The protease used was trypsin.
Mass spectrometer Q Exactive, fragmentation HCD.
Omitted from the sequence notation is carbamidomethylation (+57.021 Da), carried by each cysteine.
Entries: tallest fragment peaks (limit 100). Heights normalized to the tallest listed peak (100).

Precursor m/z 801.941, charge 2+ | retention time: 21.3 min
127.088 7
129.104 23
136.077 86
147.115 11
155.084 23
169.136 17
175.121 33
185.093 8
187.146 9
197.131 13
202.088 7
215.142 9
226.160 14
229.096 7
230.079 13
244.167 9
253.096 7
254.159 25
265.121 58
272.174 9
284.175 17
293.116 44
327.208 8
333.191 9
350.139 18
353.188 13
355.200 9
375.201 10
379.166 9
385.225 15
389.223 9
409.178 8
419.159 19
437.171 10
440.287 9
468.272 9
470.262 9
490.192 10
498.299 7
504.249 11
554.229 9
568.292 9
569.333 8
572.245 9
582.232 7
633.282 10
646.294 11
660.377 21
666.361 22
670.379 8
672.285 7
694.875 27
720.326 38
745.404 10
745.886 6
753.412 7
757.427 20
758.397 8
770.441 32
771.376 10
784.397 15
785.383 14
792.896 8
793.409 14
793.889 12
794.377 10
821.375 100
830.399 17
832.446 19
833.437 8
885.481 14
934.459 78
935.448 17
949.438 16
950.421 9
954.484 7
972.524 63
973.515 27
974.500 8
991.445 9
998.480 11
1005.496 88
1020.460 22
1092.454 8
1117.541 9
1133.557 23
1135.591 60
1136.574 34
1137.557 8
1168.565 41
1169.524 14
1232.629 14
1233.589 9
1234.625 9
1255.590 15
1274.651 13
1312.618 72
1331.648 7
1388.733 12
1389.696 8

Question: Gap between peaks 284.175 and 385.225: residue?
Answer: The interval measures 101.050 and matches threonine (T), residue mass 101.048.

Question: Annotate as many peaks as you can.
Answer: 136.077 = Y immonium, 972.524 = y9, 1135.591 = y10, 694.875 = y13++, 129.104 = y1-H2O, 666.361 = y12++, 757.427 = y7, 284.175 = y2, 385.225 = y3, 793.409 = prec-NH3++, 885.481 = y8, 197.131 = b2-H2O, 1388.733 = y13, 147.115 = y1, 745.404 = y14++, 187.146 = a2, 355.200 = int. TGPV, 379.166 = int. YSQ, 568.292 = y10++, 244.167 = a3, 215.142 = b2, 498.299 = y4

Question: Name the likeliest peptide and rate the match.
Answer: LTGPVYSQSTALTHK [near certain]

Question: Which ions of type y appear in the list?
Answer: y1, y2, y3, y4, y7, y8, y9, y10, y12, y13 and y14.